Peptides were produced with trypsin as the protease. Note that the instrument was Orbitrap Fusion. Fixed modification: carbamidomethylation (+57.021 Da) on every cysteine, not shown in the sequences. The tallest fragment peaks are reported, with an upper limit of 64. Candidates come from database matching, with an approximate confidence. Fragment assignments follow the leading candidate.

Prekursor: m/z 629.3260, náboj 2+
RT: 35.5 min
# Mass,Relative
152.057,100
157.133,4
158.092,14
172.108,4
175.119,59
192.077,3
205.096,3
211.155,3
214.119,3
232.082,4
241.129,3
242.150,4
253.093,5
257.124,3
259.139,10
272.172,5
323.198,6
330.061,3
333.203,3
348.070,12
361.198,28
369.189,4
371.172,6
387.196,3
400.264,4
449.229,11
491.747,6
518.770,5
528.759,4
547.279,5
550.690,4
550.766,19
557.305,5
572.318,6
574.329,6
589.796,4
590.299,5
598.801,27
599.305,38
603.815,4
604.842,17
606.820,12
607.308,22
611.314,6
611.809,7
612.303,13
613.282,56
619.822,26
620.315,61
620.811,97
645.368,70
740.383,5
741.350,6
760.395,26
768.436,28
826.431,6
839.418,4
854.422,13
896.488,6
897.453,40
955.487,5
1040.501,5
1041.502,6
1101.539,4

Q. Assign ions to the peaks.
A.
175.12,y1 +R
574.33,y5
645.37,y6 +A
760.40,y7 +D
897.45,y8 +H
449.23,y8²⁺
205.10,b2 +FG
361.20,b3 +R
613.28,b5 +HD
741.35,b7 +AG
371.17,b7²⁺
854.42,b8 +L
491.75,b9²⁺ +Q
158.09,y1-NH3
259.14,y2-NH3
387.20,y3-NH3
557.31,y5-NH3
518.77,y9-NH3²⁺
547.28,y10-NH3²⁺
333.20,a3
826.43,a8
620.32,precursor-H2O²⁺
620.81,precursor-NH3²⁺
242.15,int(LQ)
253.09,int(HD)

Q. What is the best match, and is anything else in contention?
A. FGRHDAGLQTR (0.99)